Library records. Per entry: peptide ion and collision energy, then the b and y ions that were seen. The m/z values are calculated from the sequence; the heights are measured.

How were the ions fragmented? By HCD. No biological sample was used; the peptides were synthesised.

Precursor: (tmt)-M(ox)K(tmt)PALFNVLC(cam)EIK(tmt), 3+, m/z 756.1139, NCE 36
'367.735','6' b2 2+
'376.276','58' y1
'377.206','3' b1
'389.720','7' y4 2+
'446.262','2' y5 2+
'451.780','12' b4 2+
'489.360','47' y2
'508.322','21' b5 2+
'581.857','21' b6 2+
'618.402','41' y3
'638.878','100' b7 2+
'688.412','46' b8 2+
'734.464','14' b2
'744.954','15' b9 2+
'778.433','98' y4
'824.970','4' b10 2+
'889.491','5' b11 2+
'891.517','68' y5
'945.568','7' y12 2+
'990.586','14' y6
'1104.628','14' y7
'1162.706','2' b6
'1251.697','7' y8
'1276.749','4' b7
'1364.781','3' y9
'1375.817','3' b8
'1488.901','1' b9
'1532.871','5' y11

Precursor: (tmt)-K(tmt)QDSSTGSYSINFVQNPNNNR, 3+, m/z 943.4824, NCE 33
'175.119','9' y1
'289.162','4' y2
'294.218','2' b1 2+
'307.654','2' y5 2+
'358.247','3' b2 2+
'403.205','5' y3
'415.760','66' b3 2+
'459.276','7' b4 2+
'502.792','8' b5 2+
'517.248','4' y4
'553.316','12' b6 2+
'581.827','18' b7 2+
'587.428','6' b1
'614.300','64' y5
'625.343','51' b8 2+
'706.875','49' b9 2+
'728.343','48' y6
'750.391','100' b10 2+
'806.933','31' b11 2+
'830.514','12' b3
'856.402','55' y7
'863.954','84' b12 2+
'917.546','3' b4
'955.470','38' y8
'987.023','13' b14 2+
'1004.578','3' b5
'1051.052','9' b15 2+
'1102.539','24' y9
'1105.625','3' b6
'1108.073','7' b16 2+
'1162.647','3' b7
'1216.582','40' y10
'1249.679','5' b8
'1327.664','3' b20 2+
'1329.666','11' y11
'1412.742','4' b9
'1416.698','9' y12
'1499.774','3' b10
'1579.761','2' y13
'1612.858','2' b11
'1726.901','1' b12
'1998.926','1' y18

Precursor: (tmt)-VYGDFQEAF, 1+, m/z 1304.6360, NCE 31
'329.239','36' b1
'492.302','24' b2
'549.323','10' b3
'664.350','100' b4
'811.419','28' b5
'939.477','42' b6
'976.405','2' y8
'1068.520','54' b7
'1139.557','25' b8

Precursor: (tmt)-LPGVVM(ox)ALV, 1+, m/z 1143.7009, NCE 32
'231.170','3' y2
'343.254','100' b1
'440.307','5' b2
'449.243','2' y4
'497.328','17' b3
'548.311','1' y5
'596.397','51' b4
'695.465','50' b5
'801.454','40' y8
'842.501','12' b6
'913.538','17' b7
'1026.622','12' b8

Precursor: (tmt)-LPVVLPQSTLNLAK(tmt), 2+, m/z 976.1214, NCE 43
'343.254','100' b1
'376.276','31' y1
'440.307','18' b2
'447.313','29' y2
'539.375','42' b3
'560.397','15' y3
'600.861','1' y9 2+
'638.444','42' b4
'674.440','18' y4
'751.528','20' b5
'787.524','7' y5
'888.572','5' y6
'975.604','8' y7
'976.639','4' b7
'1103.662','2' y8
'1200.715','21' y9
'1313.799','3' y10
'1412.867','2' y11
'1608.989','2' y13

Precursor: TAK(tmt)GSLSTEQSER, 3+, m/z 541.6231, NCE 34
'173.092','17' b2
'175.119','12' y1
'265.679','12' b3 2+
'294.189','3' b4 2+
'304.162','3' y2
'337.705','8' b5 2+
'375.175','4' y6 2+
'391.194','14' y3
'394.247','7' b6 2+
'418.691','3' y7 2+
'437.763','2' b7 2+
'475.233','2' y8 2+
'519.252','28' y4
'530.350','18' b3
'587.371','8' b4
'648.295','32' y5
'674.403','21' b5
'725.889','53' y11 2+
'749.342','44' y6
'761.407','6' y12 2+
'787.488','7' b6
'836.374','100' y7
'874.520','3' b7
'949.458','22' y8
'1036.491','4' y9
'1093.512','4' y10

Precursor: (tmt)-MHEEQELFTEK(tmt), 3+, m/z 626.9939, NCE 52
'249.638','39' b2 2+
'314.160','41' b3 2+
'361.211','100' b1
'376.276','43' y1
'378.681','32' b4 2+
'442.710','10' b5 2+
'498.270','96' b2
'505.318','21' y2
'606.366','21' y3
'627.312','33' b3
'753.434','7' y4
'756.355','22' b4
'884.413','5' b5
'1013.456','1' b6

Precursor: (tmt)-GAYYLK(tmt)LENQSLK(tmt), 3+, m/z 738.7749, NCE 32
'287.192','24' b1
'358.229','36' b2
'376.276','87' y1
'489.360','31' y2
'521.292','28' b3
'576.392','54' y3
'577.852','87' b6 2+
'634.394','58' b7 2+
'684.355','24' b4
'698.916','100' b8 2+
'704.450','22' y4
'709.443','30' y8 2+
'755.937','34' b9 2+
'765.985','18' y9 2+
'797.440','15' b5
'818.493','37' y5
'819.966','30' b10 2+
'847.516','15' y10 2+
'863.482','22' b11 2+
'920.024','15' b12 2+
'929.048','22' y11 2+
'947.536','19' y6
'964.567','6' y12 2+
'1060.620','12' y7
'1154.697','1' b6